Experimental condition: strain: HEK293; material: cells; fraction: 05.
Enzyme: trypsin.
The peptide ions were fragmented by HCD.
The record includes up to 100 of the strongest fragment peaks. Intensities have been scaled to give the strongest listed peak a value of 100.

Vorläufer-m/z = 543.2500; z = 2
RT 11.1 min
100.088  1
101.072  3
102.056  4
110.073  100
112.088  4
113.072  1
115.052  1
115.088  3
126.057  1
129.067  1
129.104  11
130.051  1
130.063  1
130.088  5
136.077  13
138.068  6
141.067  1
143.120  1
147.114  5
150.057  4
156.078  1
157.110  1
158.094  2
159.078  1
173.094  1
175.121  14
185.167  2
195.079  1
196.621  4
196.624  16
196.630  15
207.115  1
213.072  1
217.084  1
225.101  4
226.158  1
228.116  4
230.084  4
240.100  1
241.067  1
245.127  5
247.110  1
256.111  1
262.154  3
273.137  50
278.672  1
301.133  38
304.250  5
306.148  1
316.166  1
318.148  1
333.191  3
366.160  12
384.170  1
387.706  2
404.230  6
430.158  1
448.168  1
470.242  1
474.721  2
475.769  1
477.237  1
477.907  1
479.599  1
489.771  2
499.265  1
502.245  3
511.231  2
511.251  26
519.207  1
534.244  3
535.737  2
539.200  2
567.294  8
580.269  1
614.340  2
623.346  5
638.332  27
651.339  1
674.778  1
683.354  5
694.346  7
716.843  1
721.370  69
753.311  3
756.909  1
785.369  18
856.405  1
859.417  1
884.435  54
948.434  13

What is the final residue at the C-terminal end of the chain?
R, arginine.

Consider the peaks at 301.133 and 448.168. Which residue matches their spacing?
It works out to 147.035, which fits methionine (M) with oxidation (residue mass 147.035).

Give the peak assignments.
175.121 [y(1)+ +R] | 262.154 [y(2)+ +S] | 333.191 [y(3)+ +A] | 404.230 [y(4)+ +A] | 567.294 [y(5)+ +Y] | 638.332 [y(6)+ +A] | 785.369 [y(7)+ +M[Oxidation]] | 948.434 [y(8)+ +Y] | 474.721 [y(8)++] | 301.133 [b(2)+ +HY] | 448.168 [b(3)+ +M[Oxidation]] | 519.207 [b(4)+ +A] | 753.311 [b(6)+ +YA] | 157.110 [y(1)-H2O+] | 158.094 [y(1)-NH3+] | 245.127 [y(2)-NH3+] | 316.166 [y(3)-NH3+] | 721.370 [y(7)-CH4SO+] | 884.435 [y(8)-CH4SO+] | 384.170 [b(3)-CH4SO+] | 430.158 [b(3)-H2O+] | 273.137 [a(2)+] | 511.251 [parent-CH4SO++] | 534.244 [parent-H2O++] | 141.067 [AS-H2O internal] | 159.078 [AS internal] | 306.148 [AYA internal] | 110.073 [immonium H] | 112.088 [immonium R-NH3] | 136.077 [immonium Y]

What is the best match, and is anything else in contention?
HYM[Oxidation]AYAASR
Estimated confidence: 99%

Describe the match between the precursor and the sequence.
m/z (calc) = 543.2453; error = +8.7 ppm.

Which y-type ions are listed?
y1, y2, y3, y4, y5, y6, y7 and y8.

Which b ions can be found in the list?
b2, b3, b4 and b6.

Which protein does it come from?
Zinc finger protein 318 (ZNF318, Q5VUA4), residues 793 to 801.